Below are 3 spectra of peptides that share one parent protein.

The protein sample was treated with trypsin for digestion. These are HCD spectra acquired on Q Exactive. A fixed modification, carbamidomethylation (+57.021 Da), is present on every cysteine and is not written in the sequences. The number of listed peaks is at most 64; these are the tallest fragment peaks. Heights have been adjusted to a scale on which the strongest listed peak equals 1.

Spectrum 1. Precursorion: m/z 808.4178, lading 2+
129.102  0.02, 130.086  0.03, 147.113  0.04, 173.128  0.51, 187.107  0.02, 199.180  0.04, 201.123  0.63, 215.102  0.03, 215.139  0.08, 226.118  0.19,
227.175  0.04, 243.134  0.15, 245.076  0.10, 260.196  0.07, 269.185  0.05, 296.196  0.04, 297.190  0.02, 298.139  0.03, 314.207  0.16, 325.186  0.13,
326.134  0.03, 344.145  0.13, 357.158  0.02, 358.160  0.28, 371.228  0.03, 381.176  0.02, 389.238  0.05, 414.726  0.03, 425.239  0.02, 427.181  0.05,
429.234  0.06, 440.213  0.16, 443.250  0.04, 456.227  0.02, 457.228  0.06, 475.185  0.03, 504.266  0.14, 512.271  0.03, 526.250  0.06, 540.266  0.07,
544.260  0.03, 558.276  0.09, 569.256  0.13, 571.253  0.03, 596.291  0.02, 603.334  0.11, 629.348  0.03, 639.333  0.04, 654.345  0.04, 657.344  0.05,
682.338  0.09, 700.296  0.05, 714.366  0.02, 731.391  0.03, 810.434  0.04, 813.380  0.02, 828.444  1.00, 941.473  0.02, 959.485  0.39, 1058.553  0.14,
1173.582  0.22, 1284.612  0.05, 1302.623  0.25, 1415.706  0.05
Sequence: SLIEDVMPQVDELK (firm)
What each peak is:
147.113 → y1
260.196 → y2
389.238 → y3
504.266 → y4
603.334 → y5
731.391 → y6
828.444 → y7
414.726 → y7++
959.485 → y8
1058.553 → y9
1173.582 → y10
1302.623 → y11
1415.706 → y12
201.123 → b2
314.207 → b3
443.250 → b4
558.276 → b5
657.344 → b6
129.102 → y1-H2O
130.086 → y1-NH3
371.228 → y3-H2O
714.366 → y6-NH3
810.434 → y7-H2O
941.473 → y8-H2O
1284.612 → y11-H2O
296.196 → b3-H2O
425.239 → b4-H2O
540.266 → b5-H2O
639.333 → b6-H2O
173.128 → a2
629.348 → a6
187.107 → DV-CO internal
199.180 → LI-CO internal
215.102 → DV internal
215.139 → IE-CO internal
226.118 → PQ internal
227.175 → LI internal
243.134 → IE internal
245.076 → ED internal
325.186 → PQV internal
326.134 → EDV-H2O internal
344.145 → EDV internal
357.158 → MPQ internal
358.160 → IED internal
440.213 → PQVD internal
456.227 → VMPQ internal
457.228 → IEDV internal
475.185 → EDVM internal
569.256 → PQVDE internal
682.338 → PQVDEL internal

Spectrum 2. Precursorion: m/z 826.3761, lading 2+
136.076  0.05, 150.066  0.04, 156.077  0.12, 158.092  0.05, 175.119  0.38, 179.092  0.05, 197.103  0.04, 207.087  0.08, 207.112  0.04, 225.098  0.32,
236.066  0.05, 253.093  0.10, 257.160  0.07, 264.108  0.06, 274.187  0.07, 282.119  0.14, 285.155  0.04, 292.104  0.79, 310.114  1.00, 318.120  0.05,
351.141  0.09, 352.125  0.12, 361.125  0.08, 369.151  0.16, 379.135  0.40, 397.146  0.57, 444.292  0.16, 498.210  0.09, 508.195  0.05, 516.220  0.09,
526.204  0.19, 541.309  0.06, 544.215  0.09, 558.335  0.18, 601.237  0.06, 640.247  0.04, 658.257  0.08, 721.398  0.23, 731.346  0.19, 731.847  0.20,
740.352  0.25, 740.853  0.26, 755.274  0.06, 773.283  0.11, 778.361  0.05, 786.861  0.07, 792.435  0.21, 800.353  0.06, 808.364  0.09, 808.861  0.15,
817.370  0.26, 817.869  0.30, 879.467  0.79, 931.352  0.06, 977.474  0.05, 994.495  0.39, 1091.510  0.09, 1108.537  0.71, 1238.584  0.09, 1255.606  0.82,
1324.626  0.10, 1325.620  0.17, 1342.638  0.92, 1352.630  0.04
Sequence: GDHSFNDSAYNGLVR (firm)
What each peak is:
175.119 → y1
274.187 → y2
444.292 → y4
558.335 → y5
721.398 → y6
792.435 → y7
879.467 → y8
994.495 → y9
1108.537 → y10
1255.606 → y11
1342.638 → y12
740.352 → y13++
310.114 → b3
397.146 → b4
544.215 → b5
658.257 → b6
773.283 → b7
931.352 → b9
158.092 → y1-NH3
257.160 → y2-NH3
541.309 → y5-NH3
977.474 → y9-NH3
1091.510 → y10-NH3
1238.584 → y11-NH3
1324.626 → y12-H2O
1325.620 → y12-NH3
731.346 → y13-H2O++
292.104 → b3-H2O
379.135 → b4-H2O
526.204 → b5-H2O
640.247 → b6-H2O
755.274 → b7-H2O
282.119 → a3
369.151 → a4
516.220 → a5
817.370 → parent-H2O++
817.869 → parent-NH3++
197.103 → HS-CO internal
207.087 → HS-H2O internal
225.098 → HS internal
253.093 → DH internal
285.155 → NGL internal
136.076 → imm(Y)
731.847 → y13-H2O++ M+1
740.853 → y13++ M+1

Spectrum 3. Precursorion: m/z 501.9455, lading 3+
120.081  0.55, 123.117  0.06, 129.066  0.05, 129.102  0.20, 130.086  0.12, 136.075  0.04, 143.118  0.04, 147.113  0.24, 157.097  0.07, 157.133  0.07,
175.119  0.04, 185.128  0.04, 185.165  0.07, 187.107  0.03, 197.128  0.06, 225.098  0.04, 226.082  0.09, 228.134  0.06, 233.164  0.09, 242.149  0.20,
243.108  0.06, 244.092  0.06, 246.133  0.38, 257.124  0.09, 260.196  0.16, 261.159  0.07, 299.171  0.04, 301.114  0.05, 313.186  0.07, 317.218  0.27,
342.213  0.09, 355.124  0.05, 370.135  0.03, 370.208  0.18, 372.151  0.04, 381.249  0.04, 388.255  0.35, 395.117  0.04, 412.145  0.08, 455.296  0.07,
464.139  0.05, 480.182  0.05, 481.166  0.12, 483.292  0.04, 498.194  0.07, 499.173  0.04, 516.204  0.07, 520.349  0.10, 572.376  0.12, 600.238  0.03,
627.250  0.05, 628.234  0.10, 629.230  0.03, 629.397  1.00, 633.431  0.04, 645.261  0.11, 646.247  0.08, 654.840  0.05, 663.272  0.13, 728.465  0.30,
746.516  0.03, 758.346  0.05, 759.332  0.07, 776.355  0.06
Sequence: QNEGSFLVGAIAGLK (firm)
What each peak is:
147.113 → y1
260.196 → y2
317.218 → y3
388.255 → y4
572.376 → y6
629.397 → y7
728.465 → y8
243.108 → b2
372.151 → b3
516.204 → b5
663.272 → b6
776.355 → b7
129.102 → y1-H2O
130.086 → y1-NH3
225.098 → b2-H2O
226.082 → b2-NH3
355.124 → b3-NH3
412.145 → b4-NH3
498.194 → b5-H2O
499.173 → b5-NH3
645.261 → b6-H2O
646.247 → b6-NH3
758.346 → b7-H2O
759.332 → b7-NH3
129.066 → GA internal
157.097 → VG internal
157.133 → AI-CO internal
185.128 → AI internal
228.134 → VGA internal
233.164 → FL-CO internal
242.149 → GAI internal
244.092 → NE internal
261.159 → FL internal
301.114 → NEG internal
313.186 → GAIA internal
120.081 → imm(F)

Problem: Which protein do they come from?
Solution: Basic membrane protein family protein (COPRO5265_0859, B5Y8V0, Coprothermobacter proteolyticus).

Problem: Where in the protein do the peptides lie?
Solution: GDHSFNDSAYNGLVR (47-61), QNEGSFLVGAIAGLK (158-172), SLIEDVMPQVDELK (347-360).

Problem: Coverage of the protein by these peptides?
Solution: 44 of 383 residues covered (11%).